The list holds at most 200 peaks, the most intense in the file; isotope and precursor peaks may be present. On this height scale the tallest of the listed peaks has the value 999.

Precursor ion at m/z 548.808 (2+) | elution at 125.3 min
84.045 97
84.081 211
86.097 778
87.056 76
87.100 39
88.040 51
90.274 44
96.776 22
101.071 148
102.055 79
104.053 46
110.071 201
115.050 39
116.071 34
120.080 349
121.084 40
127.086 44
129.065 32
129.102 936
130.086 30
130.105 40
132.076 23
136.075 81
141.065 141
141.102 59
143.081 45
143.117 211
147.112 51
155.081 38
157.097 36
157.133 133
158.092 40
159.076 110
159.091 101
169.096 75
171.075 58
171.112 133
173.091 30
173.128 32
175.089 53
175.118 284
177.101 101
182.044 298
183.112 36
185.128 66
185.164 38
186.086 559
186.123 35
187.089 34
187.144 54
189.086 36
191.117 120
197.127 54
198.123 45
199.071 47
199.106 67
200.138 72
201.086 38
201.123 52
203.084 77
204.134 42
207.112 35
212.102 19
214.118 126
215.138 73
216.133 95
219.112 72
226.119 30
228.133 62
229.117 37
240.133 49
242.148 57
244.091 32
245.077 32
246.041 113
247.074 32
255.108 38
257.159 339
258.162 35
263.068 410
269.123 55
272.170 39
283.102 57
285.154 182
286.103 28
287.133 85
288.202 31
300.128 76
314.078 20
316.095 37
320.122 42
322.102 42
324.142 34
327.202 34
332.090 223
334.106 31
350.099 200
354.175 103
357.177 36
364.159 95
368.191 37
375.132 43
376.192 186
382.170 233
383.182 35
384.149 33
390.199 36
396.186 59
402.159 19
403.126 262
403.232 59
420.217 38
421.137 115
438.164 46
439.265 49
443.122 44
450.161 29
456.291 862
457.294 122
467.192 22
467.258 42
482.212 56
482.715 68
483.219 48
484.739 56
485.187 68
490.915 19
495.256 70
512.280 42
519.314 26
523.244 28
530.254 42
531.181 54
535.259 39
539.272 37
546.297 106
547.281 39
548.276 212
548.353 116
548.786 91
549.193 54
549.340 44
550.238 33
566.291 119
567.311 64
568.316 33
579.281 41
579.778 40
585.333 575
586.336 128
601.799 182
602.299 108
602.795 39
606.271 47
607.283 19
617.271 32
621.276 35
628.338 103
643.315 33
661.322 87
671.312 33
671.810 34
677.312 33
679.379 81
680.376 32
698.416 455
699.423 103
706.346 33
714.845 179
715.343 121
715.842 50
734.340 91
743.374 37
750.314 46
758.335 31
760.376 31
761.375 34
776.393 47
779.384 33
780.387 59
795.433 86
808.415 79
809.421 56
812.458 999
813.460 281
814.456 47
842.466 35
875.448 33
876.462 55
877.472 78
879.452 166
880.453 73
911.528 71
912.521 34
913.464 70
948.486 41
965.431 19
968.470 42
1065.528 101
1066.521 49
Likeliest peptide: GGAVNLEPALR, probability 99%
Elemental formula: C47H81N15O15 | Bond coverage: 8 of 10 | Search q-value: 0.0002 | Stretches of unproven order: P8-A9
Assignments: 84.045 [imm E-H2O] | 86.097 [imm L/I] | 87.056 [a2] | 87.100 [imm L/I 13C] | 102.055 [imm E] | 115.050 [b2] | 158.092 [a3] | 175.118 [y1] | 186.086 [b3] | 187.089 [b3 13C] | 228.133 [internal-GAV] | 257.159 [a4] | 258.162 [a4 13C] | 285.154 [b4] | 288.202 [y2] | 327.202 [internal-VNL] | 357.177 [internal-NLE] | 382.170 [b5-NH3] | 439.265 [y4-NH3] | 456.291 [y4] | 457.294 [y4 13C] | 495.256 [b6-NH3] | 512.280 [b6] | 585.333 [y5] | 586.336 [y5 13C] | 698.416 [y6] | 699.423 [y6 13C] | 795.433 [y7-NH3] | 812.458 [y7] | 813.460 [y7 13C] | 911.528 [y8]
Further peaks fit a co-eluting peptide: SKPEHWAEIYVER (3+), giving 216.133 [b2] | 566.291 [y4] | 679.379 [y5] | 808.415 [y6] | 879.452 [y7] | 1065.528 [y8]

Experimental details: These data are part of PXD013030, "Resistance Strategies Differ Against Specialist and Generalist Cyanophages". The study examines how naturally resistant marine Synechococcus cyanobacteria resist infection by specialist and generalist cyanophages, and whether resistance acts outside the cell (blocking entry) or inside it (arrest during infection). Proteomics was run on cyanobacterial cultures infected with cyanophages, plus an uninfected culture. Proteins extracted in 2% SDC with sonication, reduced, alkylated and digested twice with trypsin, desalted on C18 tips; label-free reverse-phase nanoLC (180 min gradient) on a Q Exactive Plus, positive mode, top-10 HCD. The sample: organism: Synechococcus; treatment: cyanophage infection. Digestion was done with trypsin. The peptide ions were fragmented by HCD.